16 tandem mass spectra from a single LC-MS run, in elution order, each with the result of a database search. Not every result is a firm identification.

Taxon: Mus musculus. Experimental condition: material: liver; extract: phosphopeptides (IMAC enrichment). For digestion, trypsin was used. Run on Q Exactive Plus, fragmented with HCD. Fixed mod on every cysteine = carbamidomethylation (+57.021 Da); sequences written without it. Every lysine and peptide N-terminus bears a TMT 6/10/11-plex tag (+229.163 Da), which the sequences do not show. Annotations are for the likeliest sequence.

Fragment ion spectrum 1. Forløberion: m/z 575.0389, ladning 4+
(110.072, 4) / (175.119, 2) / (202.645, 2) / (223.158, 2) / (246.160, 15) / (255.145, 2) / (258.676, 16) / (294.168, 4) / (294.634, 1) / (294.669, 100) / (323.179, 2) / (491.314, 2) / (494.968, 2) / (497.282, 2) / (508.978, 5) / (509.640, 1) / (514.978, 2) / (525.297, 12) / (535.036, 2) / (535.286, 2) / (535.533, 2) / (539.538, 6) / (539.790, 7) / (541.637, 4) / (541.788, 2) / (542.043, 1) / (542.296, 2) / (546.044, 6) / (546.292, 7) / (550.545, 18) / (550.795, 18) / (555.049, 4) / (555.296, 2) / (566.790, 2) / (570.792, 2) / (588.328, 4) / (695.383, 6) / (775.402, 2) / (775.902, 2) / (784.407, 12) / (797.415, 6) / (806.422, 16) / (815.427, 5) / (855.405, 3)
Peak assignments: 110.07 immonium H, 175.12 y1, 255.15 y2-17, 294.67 b3(2+), 323.18 b4(2+), 497.28 y4, 525.30 y9(2+), 550.55 p-98(4+), 550.80 p-98(4+) iso1, 588.33 b3, 695.38 y6, 806.42 y15-98(2+), 855.41 y15(2+)
Top candidate: RSN(+0.98)GPT(+79.97)HTSPTRPTPQPR
Probability correct: 0.65
Precursor neutral mass: 2296.126 Da

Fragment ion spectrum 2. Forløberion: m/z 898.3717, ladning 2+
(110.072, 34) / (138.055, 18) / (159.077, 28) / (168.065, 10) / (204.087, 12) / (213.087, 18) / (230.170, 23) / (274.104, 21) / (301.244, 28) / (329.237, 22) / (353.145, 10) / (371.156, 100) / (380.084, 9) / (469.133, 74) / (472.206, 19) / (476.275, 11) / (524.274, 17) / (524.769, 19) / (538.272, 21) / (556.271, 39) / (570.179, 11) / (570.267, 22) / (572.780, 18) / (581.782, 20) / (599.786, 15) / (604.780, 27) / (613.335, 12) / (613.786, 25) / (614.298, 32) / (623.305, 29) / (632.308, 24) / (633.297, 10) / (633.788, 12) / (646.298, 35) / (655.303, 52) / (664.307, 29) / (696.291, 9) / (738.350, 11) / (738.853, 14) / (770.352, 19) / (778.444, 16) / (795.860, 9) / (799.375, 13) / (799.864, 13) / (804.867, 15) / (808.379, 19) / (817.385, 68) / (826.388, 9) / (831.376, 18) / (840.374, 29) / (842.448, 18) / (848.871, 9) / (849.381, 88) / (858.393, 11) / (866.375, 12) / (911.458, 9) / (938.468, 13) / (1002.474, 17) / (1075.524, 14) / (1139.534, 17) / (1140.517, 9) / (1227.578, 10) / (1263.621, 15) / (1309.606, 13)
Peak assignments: 110.07 immonium H, 159.08 y2-98, 213.09 internal PD, 230.17 intact tag, 274.10 y3-98, 301.24 a1, 329.24 b1, 371.16 y4-98, 380.08 internal PDS(+79.97), 469.13 y4, 472.21 y5-98, 476.28 b2, 570.18 y5, 570.27 b7(2+), 604.78 b8-18(2+), 613.34 b3, 613.79 b8(2+), 655.30 b9-18(2+), 664.31 b9(2+), 696.29 y7-98, 770.35 b11(2+), 778.44 b5-64, 804.87 b12-98(2+), 842.45 b5, 849.38 p-98(2+), 866.38 p-64(2+), 938.47 b6-64, 1002.47 b6, 1139.53 b7, 1263.62 b9-64, 1309.61 b9-18
Top candidate: VM(+15.99)HTQCHSTPDS(+79.97)A
Probability correct: 0.99
Protein's organism: Mus musculus
Precursor neutral mass: 1794.729 Da

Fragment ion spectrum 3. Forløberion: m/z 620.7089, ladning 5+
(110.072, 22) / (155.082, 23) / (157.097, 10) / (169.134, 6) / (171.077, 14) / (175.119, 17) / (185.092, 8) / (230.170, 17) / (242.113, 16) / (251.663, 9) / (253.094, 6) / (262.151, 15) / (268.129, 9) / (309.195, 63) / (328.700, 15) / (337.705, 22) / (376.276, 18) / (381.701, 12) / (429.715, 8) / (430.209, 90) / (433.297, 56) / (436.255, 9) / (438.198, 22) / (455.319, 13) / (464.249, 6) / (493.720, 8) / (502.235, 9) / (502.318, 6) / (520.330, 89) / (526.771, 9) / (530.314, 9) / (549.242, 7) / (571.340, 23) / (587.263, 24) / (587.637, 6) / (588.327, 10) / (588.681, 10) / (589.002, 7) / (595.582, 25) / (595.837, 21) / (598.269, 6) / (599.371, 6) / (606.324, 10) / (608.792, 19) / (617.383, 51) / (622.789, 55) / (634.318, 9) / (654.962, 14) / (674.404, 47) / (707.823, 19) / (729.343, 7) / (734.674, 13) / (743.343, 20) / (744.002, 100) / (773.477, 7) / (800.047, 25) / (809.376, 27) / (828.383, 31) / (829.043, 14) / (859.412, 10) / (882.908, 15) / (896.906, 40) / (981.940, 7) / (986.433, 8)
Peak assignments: 110.07 immonium H, 155.08 internal PG, 157.10 internal VG, 185.09 internal PS, 230.17 intact tag, 242.11 internal GPS, 251.66 y3-18(2+), 309.20 y4(2+), 328.70 y5-18(2+), 337.71 y5(2+), 376.28 y1, 430.21 b6(2+), 433.30 y2, 502.32 y3-18, 520.33 y3, 599.37 y4-18, 617.38 y4, 674.40 y5, 744.00 b22(3+), 773.48 y6, 809.38 b24(3+), 828.38 b25(3+), 859.41 b6
Top candidate: GDRGEN(+0.98)GS(+79.97)PGAPGAPGHPGPPGPVGPSGK
Probability correct: 0.90
Protein's organism: Mus musculus
Precursor neutral mass: 3098.508 Da

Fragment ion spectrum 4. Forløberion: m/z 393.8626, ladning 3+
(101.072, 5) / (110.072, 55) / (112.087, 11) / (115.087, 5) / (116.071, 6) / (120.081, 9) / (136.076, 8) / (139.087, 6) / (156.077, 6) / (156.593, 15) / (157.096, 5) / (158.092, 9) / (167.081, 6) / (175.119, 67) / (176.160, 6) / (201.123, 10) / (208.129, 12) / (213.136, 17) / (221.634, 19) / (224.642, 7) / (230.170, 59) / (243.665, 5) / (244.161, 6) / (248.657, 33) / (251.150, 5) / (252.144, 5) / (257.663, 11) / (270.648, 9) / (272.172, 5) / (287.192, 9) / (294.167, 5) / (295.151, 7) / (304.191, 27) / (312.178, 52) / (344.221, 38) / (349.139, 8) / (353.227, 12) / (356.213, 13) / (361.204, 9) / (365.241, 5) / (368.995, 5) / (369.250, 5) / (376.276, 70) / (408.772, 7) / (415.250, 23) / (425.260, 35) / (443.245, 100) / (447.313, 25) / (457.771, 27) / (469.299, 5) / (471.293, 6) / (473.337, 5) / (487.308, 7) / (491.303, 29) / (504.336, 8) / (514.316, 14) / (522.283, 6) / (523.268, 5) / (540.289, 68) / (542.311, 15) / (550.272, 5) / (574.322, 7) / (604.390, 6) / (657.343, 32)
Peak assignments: 110.07 immonium H, 112.09 immonium R-17, 156.59 y2(2+), 157.10 y2(2+) iso1, 158.09 y1-17, 175.12 y1, 213.14 y3(2+), 230.17 intact tag, 251.15 internal LH, 270.65 y4(2+), 287.19 b1, 294.17 y2-18, 295.15 y2-17, 312.18 y2, 356.21 b2-98, 361.20 p-98(3+), 425.26 y3, 443.25 b3-98, 522.28 y4-18, 523.27 y4-17, 540.29 y4, 542.31 b4-98, 657.34 b5-98
Top candidate: GS(+79.97)SVDLHR
Probability correct: 0.80
Alternative assignments: GSS(+79.97)VDLHR 0.15
Precursor neutral mass: 1178.566 Da

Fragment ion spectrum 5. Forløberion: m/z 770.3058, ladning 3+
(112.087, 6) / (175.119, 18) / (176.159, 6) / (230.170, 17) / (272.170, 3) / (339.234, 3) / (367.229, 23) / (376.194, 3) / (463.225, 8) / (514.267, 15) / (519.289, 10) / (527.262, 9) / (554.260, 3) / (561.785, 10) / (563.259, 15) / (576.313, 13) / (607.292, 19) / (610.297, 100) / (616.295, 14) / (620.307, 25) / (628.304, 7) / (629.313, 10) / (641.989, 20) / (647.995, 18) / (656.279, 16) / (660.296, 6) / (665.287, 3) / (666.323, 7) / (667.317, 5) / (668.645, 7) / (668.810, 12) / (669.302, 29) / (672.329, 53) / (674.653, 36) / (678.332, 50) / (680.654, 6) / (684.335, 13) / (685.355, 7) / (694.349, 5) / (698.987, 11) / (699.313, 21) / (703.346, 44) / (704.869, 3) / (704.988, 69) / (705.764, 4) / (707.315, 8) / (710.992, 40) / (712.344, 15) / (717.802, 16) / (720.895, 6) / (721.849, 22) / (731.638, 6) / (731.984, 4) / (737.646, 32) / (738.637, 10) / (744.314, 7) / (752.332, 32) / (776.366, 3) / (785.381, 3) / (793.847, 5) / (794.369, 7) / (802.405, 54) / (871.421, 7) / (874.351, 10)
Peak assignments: 112.09 immonium R-17, 175.12 y1, 230.17 intact tag, 339.23 a1, 367.23 b1, 376.19 y3, 463.23 y4, 514.27 y9-98(2+), 527.26 b2, 554.26 y9-18(2+), 563.26 y9(2+), 576.31 y5, 610.30 b3-98, 620.31 y11-98(2+), 660.30 y11-18(2+), 669.30 y11(2+), 737.65 p-98(3+), 752.33 y13-98(2+), 785.38 y7-17, 802.41 y7, 871.42 y8-98, 874.35 b5-98
Top candidate: HCT(+79.97)PS(+79.97)PDRS(+79.97)PELSSNR
Probability correct: 0.99
Protein's organism: Mus musculus
Precursor neutral mass: 2307.896 Da

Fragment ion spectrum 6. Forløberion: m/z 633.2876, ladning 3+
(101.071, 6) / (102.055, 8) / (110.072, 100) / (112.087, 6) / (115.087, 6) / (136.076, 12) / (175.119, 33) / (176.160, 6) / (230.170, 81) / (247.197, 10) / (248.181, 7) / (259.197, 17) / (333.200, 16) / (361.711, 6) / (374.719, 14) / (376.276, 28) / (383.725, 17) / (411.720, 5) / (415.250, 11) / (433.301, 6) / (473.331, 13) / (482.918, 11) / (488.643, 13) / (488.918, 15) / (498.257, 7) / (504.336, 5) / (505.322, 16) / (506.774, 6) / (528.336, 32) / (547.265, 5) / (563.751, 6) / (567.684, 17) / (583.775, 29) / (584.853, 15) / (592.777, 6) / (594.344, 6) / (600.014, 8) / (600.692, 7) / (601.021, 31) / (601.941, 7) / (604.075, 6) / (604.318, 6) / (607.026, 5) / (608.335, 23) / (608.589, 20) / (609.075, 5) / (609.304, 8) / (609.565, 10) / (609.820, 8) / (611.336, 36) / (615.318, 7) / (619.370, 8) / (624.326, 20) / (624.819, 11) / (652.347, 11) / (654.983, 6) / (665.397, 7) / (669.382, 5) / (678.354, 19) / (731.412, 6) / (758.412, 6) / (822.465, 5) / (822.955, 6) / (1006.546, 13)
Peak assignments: nothing assigned
Top candidate: none found
Precursor neutral mass: 1896.841 Da

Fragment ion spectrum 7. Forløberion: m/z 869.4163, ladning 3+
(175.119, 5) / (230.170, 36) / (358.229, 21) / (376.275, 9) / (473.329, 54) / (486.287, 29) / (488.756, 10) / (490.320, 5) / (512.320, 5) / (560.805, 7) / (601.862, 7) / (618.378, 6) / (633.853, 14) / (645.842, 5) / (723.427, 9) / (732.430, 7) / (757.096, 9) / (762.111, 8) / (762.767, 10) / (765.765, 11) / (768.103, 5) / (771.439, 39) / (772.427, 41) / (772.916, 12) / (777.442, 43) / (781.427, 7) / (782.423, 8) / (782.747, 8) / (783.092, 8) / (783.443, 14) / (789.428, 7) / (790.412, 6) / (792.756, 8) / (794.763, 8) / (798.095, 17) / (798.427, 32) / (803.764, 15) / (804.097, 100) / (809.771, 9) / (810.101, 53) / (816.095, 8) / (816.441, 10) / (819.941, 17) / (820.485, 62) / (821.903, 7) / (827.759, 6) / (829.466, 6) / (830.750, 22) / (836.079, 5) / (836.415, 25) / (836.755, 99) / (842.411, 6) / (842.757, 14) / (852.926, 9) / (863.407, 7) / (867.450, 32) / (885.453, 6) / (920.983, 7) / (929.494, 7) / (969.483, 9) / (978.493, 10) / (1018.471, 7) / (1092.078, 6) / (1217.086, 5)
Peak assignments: 230.17 intact tag, 358.23 b1, 376.28 y1, 473.33 y2, 486.29 b2, 560.81 y7(2+), 645.84 y9-98(2+), 798.43 b5, 836.76 p-98(3+), 863.41 p-18(3+), 867.45 b6-98, 1018.47 b15-98(2+)
Top candidate: QQPSQS(+79.97)PRTS(+79.97)PNRLS(+79.97)PK
Probability correct: 0.50
Alternative assignments: QQPSQS(+79.97)PRT(+79.97)SPNRLS(+79.97)PK 0.25; QQPSQS(+79.97)PRT(+79.97)S(+79.97)PNRLSPK 0.05
Precursor neutral mass: 2605.227 Da

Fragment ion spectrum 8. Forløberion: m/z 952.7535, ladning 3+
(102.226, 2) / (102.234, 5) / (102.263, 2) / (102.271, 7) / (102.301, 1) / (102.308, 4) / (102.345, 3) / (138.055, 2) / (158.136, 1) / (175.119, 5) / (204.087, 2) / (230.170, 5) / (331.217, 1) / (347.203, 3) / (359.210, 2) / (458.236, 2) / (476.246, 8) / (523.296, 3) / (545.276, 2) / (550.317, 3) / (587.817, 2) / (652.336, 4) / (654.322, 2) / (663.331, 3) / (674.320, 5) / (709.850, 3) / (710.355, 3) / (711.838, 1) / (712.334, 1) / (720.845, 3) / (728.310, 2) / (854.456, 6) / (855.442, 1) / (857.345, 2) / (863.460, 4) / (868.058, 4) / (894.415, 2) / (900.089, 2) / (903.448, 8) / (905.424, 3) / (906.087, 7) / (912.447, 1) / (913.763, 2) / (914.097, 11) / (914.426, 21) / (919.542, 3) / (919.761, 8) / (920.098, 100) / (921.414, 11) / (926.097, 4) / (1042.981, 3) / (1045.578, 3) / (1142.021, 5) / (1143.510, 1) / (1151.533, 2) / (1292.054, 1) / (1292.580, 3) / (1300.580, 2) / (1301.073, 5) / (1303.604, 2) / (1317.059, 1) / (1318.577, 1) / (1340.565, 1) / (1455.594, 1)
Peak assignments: 175.12 y1, 230.17 intact tag, 331.22 b1, 711.84 y13(2+), 712.33 y13(2+) iso1, 905.42 y8, 1300.58 b10-18, 1318.58 b10
Top candidate: TNSEQVDEDADVDTAMASLDEQSR isolated at M+1
Probability correct: 0.40
Alternative assignments: TECEEFSAFSTEGVDGSMTWNSR 0.05
Precursor neutral mass: 2855.239 Da (M+1 peak)

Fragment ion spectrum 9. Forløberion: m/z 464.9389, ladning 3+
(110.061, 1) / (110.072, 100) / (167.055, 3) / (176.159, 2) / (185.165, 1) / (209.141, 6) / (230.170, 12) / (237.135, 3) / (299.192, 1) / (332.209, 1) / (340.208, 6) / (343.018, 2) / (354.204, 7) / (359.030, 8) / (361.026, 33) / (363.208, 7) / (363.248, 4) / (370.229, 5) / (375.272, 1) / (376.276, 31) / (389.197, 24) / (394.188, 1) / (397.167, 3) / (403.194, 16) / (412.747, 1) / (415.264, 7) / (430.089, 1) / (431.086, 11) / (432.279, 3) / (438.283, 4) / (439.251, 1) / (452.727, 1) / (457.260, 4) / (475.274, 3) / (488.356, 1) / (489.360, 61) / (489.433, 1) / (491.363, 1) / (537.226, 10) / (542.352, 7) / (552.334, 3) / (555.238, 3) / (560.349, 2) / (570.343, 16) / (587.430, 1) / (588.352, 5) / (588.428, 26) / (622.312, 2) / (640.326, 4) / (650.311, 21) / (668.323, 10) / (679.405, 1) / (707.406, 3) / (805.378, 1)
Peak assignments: 110.07 immonium H, 209.14 internal HV-28, 230.17 intact tag, 237.14 internal HV, 354.20 b5-98(2+), 363.25 y4(2+), 370.23 b2-98, 376.28 y1, 394.19 b5-18(2+), 397.17 b1, 403.19 b5(2+), 432.28 p-98(3+), 452.73 b6(2+), 457.26 b3-98, 489.36 y2, 537.23 b3-18, 555.24 b3, 570.34 b4-98, 588.43 y3, 640.33 a4, 650.31 b4-18, 668.32 b4, 707.41 b5-98, 805.38 b5
Top candidate: S(+79.97)ASLHVLK
Probability correct: 0.99
Protein's organism: Mus musculus
Precursor neutral mass: 1391.795 Da

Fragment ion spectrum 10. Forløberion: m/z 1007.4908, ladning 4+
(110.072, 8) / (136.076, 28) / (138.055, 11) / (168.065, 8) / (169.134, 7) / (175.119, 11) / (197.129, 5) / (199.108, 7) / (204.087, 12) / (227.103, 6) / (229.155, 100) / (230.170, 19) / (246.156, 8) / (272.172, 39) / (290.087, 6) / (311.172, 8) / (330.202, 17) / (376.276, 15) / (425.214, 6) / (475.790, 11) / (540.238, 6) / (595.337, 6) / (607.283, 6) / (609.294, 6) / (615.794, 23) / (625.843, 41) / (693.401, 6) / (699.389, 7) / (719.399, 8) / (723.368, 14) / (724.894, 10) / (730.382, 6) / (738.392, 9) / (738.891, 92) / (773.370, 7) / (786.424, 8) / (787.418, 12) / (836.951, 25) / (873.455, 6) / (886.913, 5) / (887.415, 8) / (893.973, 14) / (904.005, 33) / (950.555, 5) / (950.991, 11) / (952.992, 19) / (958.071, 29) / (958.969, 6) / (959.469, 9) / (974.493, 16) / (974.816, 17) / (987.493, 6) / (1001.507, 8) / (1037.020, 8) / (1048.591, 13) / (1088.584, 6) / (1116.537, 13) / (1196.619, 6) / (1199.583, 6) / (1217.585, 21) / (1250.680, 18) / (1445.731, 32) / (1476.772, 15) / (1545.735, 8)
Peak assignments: 136.08 immonium Y, 169.13 internal PV-28, 197.13 internal PV, 199.11 internal TP, 227.10 internal PE, 229.16 y2, 230.17 intact tag, 311.17 internal PVN, 330.20 y3, 425.21 internal PVNN, 475.79 b4(2+), 540.24 internal PVNNN(+0.98), 625.84 b7(2+), 723.37 y11(2+), 730.38 b9-17(2+), 738.89 b9(2+), 786.42 internal PSDEK, 787.42 b10(2+), 836.95 b11(2+), 893.97 b12(2+), 950.99 b13(2+), 1037.02 b15(2+), 1250.68 b7, 1445.73 y11, 1476.77 b9
Top candidate: KFTDEGNPEPVNNN(+0.98)GYSCVPSDEKNSETPL
Probability correct: 0.85
Protein's organism: Mus musculus
Precursor neutral mass: 4025.934 Da

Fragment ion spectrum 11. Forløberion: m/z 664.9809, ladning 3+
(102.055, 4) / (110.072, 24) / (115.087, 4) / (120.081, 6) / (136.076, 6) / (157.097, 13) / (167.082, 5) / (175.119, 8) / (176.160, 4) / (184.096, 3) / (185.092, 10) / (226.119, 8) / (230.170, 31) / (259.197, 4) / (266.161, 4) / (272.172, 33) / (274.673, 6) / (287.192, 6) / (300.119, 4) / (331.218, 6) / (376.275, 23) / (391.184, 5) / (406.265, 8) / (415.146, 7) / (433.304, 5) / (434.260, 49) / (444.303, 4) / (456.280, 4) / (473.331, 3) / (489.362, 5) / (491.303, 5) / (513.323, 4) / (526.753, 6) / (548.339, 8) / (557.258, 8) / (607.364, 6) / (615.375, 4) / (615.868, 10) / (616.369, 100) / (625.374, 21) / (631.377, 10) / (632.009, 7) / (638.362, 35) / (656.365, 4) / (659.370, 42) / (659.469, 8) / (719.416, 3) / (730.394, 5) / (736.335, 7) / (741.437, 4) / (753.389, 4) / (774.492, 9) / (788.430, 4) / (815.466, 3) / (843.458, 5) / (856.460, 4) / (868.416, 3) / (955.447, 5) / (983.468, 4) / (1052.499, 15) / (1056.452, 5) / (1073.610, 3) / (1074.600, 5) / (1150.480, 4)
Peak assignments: 120.08 immonium F, 175.12 y1, 230.17 intact tag, 259.20 a1, 272.17 y2, 287.19 b1, 300.12 internal PSD, 406.27 a2, 415.15 internal PSDD, 434.26 b2, 526.75 y10-98(2+), 631.38 a4, 638.36 y6-98, 659.37 b4, 736.34 y6, 753.39 y7-98, 815.47 a6, 843.46 b6, 868.42 y8-98, 955.45 y9-98, 1052.50 y10-98, 1150.48 y10
Top candidate: GFPQPSPSDDPSLS(+79.97)PR
Probability correct: 0.80
Alternative assignments: GFPQPSPSDDPS(+79.97)LSPR 0.20
Protein's organism: Mus musculus
Precursor neutral mass: 1991.921 Da

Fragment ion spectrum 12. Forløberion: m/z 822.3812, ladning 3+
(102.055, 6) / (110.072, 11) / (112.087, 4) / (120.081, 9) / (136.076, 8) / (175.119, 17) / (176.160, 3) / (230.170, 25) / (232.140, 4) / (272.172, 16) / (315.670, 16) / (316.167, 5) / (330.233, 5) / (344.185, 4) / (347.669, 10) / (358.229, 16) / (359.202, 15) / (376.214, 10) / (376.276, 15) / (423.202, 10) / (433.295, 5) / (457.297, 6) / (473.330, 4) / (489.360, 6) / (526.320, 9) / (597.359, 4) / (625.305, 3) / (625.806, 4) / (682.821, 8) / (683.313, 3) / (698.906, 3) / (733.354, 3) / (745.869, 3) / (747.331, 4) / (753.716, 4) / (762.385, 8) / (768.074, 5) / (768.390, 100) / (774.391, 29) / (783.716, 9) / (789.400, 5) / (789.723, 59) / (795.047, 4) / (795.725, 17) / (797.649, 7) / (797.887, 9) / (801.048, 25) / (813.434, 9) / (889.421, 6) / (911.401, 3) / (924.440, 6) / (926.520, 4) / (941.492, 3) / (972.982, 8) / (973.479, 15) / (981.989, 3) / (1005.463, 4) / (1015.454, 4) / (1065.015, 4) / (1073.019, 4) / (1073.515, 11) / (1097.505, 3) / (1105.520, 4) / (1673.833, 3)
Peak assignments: 102.06 immonium E, 112.09 immonium R-17, 175.12 y1, 230.17 intact tag, 315.67 y5-64(2+), 330.23 a1, 347.67 y5(2+), 358.23 b1, 359.20 y3-64, 423.20 y3, 457.30 b2, 526.32 b3-98, 597.36 b4-98, 789.40 p-98(3+), 813.43 b6-98, 911.40 b6, 926.52 b7-98
Top candidate: QVS(+79.97)ASELCTSGILDRDTM(+15.99)R isolated at M+1
Probability correct: 0.75
Alternative assignments: QVSAS(+79.97)ELCTSGILDRDTM(+15.99)R isolated at M+1 0.10
Protein's organism: Mus musculus
Precursor neutral mass: 2464.122 Da (M+1 peak)

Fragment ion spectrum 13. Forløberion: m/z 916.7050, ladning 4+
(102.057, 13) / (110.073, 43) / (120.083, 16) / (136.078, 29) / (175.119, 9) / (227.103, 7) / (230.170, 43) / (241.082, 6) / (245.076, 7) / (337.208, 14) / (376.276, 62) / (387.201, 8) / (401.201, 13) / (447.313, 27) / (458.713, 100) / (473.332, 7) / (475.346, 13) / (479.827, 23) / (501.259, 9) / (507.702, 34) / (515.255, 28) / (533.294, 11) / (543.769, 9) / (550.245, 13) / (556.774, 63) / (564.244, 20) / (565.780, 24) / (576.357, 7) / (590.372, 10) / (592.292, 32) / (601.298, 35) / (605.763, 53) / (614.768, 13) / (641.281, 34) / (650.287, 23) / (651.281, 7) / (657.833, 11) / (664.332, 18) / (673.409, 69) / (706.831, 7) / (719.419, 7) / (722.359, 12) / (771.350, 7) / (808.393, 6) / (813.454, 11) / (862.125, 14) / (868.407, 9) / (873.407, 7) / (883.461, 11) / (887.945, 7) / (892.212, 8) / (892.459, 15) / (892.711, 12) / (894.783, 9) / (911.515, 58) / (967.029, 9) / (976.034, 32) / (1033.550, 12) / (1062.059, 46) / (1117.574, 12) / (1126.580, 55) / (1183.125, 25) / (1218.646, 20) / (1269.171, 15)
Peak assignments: 110.07 immonium H, 120.08 immonium F, 136.08 immonium Y, 227.10 internal EP, 230.17 intact tag, 245.08 internal DE, 337.21 y4(2+), 376.28 y1, 401.20 b5-98(2+), 447.31 y2, 458.71 b6-98(2+), 507.70 b6(2+), 515.26 b7-98(2+), 533.29 b3-98, 564.24 b7(2+), 565.78 b8-98(2+), 576.36 y3, 601.30 b9-98(2+), 605.76 b8-18(2+), 614.77 b8(2+), 641.28 b9-18(2+), 650.29 b9(2+), 664.33 b4-98, 673.41 y4, 706.83 b10(2+), 722.36 b11-98(2+), 771.35 b11(2+), 808.39 b13-98(2+), 813.45 y12(2+), 892.21 p-98(4+), 892.46 p-98(4+) iso1, 892.71 p-98(4+) iso2, 911.52 y14(2+), 967.03 y15-18(2+), 976.03 y15(2+), 1033.55 y16(2+), 1062.06 y17(2+), 1117.57 y18-18(2+), 1126.58 y18(2+), 1183.13 y19(2+), 1218.65 y20(2+), 1269.17 y21(2+)
Top candidate: S(+79.97)FSMHDLTAIQ(+0.98)GDEPVGHRPYQTLPEAK
Probability correct: 0.90
Protein's organism: Mus musculus
Precursor neutral mass: 3662.791 Da

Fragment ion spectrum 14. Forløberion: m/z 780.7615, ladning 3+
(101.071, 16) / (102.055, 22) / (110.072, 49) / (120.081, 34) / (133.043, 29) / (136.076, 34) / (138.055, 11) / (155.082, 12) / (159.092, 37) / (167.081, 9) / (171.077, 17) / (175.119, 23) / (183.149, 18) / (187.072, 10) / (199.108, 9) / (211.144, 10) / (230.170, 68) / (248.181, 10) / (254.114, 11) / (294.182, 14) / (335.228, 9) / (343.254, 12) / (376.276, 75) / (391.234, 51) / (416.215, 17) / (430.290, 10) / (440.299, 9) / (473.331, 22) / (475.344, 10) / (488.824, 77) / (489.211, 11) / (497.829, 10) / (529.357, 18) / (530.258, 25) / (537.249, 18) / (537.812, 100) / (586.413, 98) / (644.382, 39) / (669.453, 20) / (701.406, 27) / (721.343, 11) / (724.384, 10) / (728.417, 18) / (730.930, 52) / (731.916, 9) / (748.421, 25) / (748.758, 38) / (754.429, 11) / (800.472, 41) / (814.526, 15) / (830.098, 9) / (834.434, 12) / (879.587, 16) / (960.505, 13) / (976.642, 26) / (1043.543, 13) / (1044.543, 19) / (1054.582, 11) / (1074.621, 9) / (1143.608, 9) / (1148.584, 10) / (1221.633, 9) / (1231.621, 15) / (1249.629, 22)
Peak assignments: nothing assigned
Top candidate: none found
Precursor neutral mass: 2339.263 Da

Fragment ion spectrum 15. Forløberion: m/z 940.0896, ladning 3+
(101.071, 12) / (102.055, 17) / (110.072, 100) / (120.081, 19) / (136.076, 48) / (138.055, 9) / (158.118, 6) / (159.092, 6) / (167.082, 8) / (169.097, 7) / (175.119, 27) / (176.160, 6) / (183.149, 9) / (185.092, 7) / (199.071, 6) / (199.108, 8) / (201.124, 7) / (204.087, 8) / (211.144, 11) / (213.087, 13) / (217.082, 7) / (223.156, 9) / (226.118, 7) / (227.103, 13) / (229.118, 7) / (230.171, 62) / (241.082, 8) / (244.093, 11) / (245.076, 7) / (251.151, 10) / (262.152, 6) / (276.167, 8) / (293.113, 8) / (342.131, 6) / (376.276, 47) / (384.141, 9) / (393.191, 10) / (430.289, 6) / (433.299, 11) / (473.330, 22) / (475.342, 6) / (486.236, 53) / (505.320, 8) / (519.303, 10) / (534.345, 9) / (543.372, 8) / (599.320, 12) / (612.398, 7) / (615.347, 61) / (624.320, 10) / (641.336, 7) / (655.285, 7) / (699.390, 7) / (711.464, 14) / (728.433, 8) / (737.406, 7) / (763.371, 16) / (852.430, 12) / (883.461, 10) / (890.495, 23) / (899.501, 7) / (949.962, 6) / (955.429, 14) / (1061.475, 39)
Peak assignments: 102.06 immonium E, 175.12 y1, 230.17 intact tag, 276.17 y2, 430.29 b2, 543.37 b3, 612.40 b4-98, 615.35 y5, 711.46 b5-98, 728.43 y6
Top candidate: SLLS(+79.97)VSSGM(+15.99)EGDNEDNEIPEITR isolated at M+1
Probability correct: 0.35
Alternative assignments: SLLS(+79.97)VSSGM(+15.99)EGDNEDN(+0.98)EIPEITR 0.15; SLLS(+79.97)VSSGM(+15.99)EGDN(+0.98)EDNEIPEITR 0.15; SLLSVS(+79.97)SGM(+15.99)EGDNEDNEIPEITR isolated at M+1 0.05
Precursor neutral mass: 2817.247 Da (M+1 peak)

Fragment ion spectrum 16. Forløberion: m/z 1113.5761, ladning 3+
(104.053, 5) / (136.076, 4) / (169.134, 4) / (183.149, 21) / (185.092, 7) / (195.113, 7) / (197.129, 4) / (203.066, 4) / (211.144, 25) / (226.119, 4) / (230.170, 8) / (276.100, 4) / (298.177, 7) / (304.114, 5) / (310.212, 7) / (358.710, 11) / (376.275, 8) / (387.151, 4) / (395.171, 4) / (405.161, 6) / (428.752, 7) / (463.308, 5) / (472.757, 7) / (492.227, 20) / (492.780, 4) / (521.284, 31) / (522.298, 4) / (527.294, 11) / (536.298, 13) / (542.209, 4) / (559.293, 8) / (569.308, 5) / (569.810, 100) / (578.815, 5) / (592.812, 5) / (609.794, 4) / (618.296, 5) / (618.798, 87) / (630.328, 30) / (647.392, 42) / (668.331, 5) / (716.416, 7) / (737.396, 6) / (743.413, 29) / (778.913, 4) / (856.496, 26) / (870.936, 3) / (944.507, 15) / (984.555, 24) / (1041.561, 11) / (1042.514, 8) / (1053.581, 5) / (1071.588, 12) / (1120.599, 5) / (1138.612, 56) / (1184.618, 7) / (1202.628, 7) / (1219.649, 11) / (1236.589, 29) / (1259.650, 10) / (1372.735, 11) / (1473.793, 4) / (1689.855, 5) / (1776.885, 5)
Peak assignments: 104.05 immonium M, 169.13 internal VP-28, 185.09 internal PS, 195.11 internal PP, 197.13 internal VP, 203.07 internal DS, 230.17 intact tag, 276.10 internal SMG, 304.11 internal TDS, 310.21 internal IVP, 358.71 y5-98(2+), 376.28 y1, 405.16 internal TTDS, 463.31 y2, 472.76 y7-98(2+), 521.28 y8-98(2+), 559.29 b3, 569.81 y9-98(2+), 609.79 y9-18(2+), 618.80 y9(2+), 630.33 b4, 647.39 y4, 668.33 y10(2+), 716.42 y5-98, 743.41 b5, 856.50 b6, 944.51 y7-98, 984.56 b7, 1041.56 y8-98, 1053.58 b8-18, 1071.59 b8, 1138.61 y9-98, 1184.62 b9-18, 1202.63 b9, 1236.59 y9, 1259.65 b10, 1372.74 b11, 1473.79 b12, 1689.86 b14, 1776.89 b15
Top candidate: EAEALLQSMGLTTDSP(+15.99)IVPPPMS(+79.97)PSSK isolated at M+1
Probability correct: 0.99
Protein's organism: Mus musculus
Precursor neutral mass: 3337.706 Da (M+1 peak)